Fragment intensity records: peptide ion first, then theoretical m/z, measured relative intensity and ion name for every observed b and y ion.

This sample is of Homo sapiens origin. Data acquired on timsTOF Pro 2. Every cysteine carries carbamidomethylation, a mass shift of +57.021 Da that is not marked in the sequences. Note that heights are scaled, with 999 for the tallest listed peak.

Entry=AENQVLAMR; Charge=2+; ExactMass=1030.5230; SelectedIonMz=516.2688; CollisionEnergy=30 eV
"M/Z","RelativeIntensity","assignment"
"315.13","113","b3"
"377.20","271","y3"
"443.19","138","b4"
"490.28","999","y4"
"589.35","741","y5"
"717.41","227","y6"
"831.45","553","y7"
"960.49","93","y8"

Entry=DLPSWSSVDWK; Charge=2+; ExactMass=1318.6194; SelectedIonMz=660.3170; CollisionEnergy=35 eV
"M/Z","RelativeIntensity","assignment"
"333.19","999","y2"
"448.22","683","y3"
"634.32","446","y5"
"721.35","435","y6"
"872.41","705","b8"
"907.43","632","y7"
"994.46","310","y8"
"1091.52","265","y9"

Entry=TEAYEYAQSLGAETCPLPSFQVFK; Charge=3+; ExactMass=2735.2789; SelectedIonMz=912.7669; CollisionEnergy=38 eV
"M/Z","RelativeIntensity","assignment"
"426.73","352","y7++"
"531.80","959","y9++"
"757.30","820","b6"
"828.34","352","b7"
"852.46","999","y7"
"956.40","820","b8"
"1043.43","364","b9"
"1062.60","323","y9"
"1072.03","595","y19++"
"1156.52","410","b10"

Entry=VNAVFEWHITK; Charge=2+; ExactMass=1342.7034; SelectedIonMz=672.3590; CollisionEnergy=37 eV
"M/Z","RelativeIntensity","assignment"
"248.16","823","y2"
"285.16","999","b3"
"498.30","816","y4"
"684.38","255","y5"
"813.43","836","y6"
"960.49","536","y7"
"983.47","438","b8"
"1059.56","516","y8"
"1130.60","561","y9"

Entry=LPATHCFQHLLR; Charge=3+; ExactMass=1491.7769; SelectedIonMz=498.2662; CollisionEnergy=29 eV
"M/Z","RelativeIntensity","assignment"
"288.20","876","y2"
"401.29","337","y3"
"538.35","640","y4"
"555.78","999","y8++"
"606.31","674","y9++"
"641.83","623","y10++"
"666.40","443","y5"
"690.35","657","y11++"
"813.47","719","y6"
"973.50","567","y7"
"1211.61","320","y9"

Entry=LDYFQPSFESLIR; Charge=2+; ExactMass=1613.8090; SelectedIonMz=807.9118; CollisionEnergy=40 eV
"M/Z","RelativeIntensity","assignment"
"229.12","999","b2"
"288.20","861","y2"
"392.18","395","b3"
"401.29","856","y3"
"488.32","604","y4"
"539.25","772","b4"
"667.31","347","b5"
"851.39","437","b7"
"851.46","425","y7"
"948.51","981","y8"
"1076.57","341","y9"
"1127.50","467","b9"
"1223.64","197","y10"

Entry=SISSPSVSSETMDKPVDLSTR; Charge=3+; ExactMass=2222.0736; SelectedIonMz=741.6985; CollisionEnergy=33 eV
"M/Z","RelativeIntensity","assignment"
"288.16","452","b3"
"394.22","246","y7++"
"476.28","364","y4"
"591.31","375","y5"
"631.82","639","y11++"
"690.38","217","y6"
"783.38","404","y14++"
"787.43","356","y7"
"832.91","375","y15++"
"874.41","364","b17++"
"876.43","309","y16++"
"915.53","294","y8"
"924.95","676","y17++"
"968.47","290","y18++"
"1011.99","999","y19++"
"1030.55","217","y9"
"1062.49","246","b11"
"1262.64","268","y11"
"1565.75","279","y14"

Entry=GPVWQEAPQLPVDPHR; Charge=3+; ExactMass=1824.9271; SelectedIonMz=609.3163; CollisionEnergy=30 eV
"M/Z","RelativeIntensity","assignment"
"360.69","154","y6++"
"409.23","361","y3"
"440.23","75","b4"
"524.26","206","y4"
"529.79","119","y9++"
"565.31","144","y10++"
"568.29","109","b5"
"623.33","133","y5"
"693.86","85","y12++"
"697.33","95","b6"
"720.38","999","y6"
"768.37","340","b7"
"786.90","59","y13++"
"833.46","156","y7"
"836.43","44","y14++"
"865.42","125","b8"
"961.52","33","y8"
"993.48","130","b9"
"1058.57","67","y9"
"1106.56","147","b10"
"1258.65","48","y11"